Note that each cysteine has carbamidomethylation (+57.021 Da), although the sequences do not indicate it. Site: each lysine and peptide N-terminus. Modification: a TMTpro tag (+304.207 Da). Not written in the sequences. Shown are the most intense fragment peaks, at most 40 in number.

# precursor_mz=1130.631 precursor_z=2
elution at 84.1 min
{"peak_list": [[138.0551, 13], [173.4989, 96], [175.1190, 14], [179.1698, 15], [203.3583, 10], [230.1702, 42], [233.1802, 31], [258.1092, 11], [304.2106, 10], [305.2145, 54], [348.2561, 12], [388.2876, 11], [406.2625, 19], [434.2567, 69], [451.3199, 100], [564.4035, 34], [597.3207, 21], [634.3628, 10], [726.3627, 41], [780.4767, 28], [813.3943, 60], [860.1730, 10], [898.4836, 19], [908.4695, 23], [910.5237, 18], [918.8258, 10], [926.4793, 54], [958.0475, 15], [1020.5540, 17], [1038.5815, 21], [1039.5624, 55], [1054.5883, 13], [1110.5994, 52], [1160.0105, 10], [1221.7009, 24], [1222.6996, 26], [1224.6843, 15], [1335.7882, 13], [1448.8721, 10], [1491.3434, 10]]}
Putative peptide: EYESIIAIQESELK
Confidence in the match: near certain
Not ruled out: nothing close
Mods: only the fixed ones | Bond coverage: 10 of 13 | Protein: Nucleobindin-2 (Nucb2, Q9JI85) | Taxon: Rattus norvegicus | Observed mass: 2259.247 Da
Peak assignments:
* 451.32 = y1
* 434.26 = b1
* 813.39 = b4
* 1039.56 = b6
* 305.21 = intact tag
* 926.48 = b5
* 1110.60 = b7
* 726.36 = b3
* 564.40 = y2
* 780.48 = y4
* 1222.70 = y8 M+1
* 1221.70 = y8
* 908.47 = b5-H2O
* 597.32 = b2
* 898.48 = a5
* 406.26 = a1
* 1020.55 = y6-NH3
* 258.11 = int QE

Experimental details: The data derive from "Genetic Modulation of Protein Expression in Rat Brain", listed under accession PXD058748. Sample from Rattus norvegicus. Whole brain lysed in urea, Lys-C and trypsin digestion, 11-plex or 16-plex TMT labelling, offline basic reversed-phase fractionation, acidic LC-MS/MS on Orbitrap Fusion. Sample conditions: material: whole brain. Proteolytic enzyme: trypsin. The instrument was Orbitrap Fusion, and the fragmentation method was HCD.